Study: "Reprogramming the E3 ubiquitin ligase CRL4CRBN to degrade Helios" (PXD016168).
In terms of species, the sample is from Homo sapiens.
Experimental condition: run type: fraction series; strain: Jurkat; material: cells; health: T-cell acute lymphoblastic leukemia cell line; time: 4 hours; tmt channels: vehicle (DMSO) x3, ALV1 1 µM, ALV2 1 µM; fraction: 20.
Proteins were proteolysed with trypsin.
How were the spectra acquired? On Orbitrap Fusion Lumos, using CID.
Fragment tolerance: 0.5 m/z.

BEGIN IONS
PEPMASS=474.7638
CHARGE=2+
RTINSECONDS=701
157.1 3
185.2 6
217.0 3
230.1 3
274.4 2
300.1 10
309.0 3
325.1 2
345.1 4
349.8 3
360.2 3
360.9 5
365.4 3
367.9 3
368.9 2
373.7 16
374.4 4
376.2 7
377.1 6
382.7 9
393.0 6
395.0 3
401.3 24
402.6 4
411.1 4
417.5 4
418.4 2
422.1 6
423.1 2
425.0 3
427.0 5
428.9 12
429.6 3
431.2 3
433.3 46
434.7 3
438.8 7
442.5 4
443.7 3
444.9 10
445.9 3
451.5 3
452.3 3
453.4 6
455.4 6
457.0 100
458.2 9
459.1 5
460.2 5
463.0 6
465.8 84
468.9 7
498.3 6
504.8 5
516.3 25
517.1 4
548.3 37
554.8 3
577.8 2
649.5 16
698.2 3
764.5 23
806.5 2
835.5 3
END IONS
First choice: (ac)-ASVTDGK(tmt)
Confidence: almost certain, 99%
Not ruled out: none in contention
PTMs: acetylation on the N-terminus and a TMT 6/10/11-plex tag on K7
Elemental formula: C37[13C]4H70N9[15N]O15
Calculated mass: 947.5127 Da
Share of listed intensity explained: 42%
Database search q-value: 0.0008
Order not fixed by the main ion series: S2-V3
Ions assigned: y_1 at 376.2; y_2 at 433.3; y_3 at 548.3; y_4 at 649.5; y_6 at 835.5; b_3 at 300.1; b_4 at 401.3; b_5 at 516.3; b_5-H2O at 498.3; parent-H2O++ at 465.8; b_5 isotope at 517.1